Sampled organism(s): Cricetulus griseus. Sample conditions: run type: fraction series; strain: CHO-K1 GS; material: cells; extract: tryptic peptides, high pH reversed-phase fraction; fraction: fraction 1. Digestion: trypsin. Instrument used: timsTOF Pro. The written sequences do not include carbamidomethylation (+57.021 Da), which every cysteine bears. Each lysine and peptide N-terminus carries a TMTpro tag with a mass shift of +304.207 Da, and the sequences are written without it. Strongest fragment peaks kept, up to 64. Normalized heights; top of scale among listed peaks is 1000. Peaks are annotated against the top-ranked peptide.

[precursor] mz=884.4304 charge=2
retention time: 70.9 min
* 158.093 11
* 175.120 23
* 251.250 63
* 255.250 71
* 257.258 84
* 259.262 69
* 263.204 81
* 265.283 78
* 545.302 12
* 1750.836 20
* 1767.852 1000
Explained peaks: 175.120 (y1+) | 545.302 (y4+) | 158.093 (y1-NH3+) | 1767.852 (p+)
Sequences that fit:
#1 ALENCSEDLQER (prob. 60%)
#2 other (prob. 40%)
Measured neutral mass: 1766.846 Da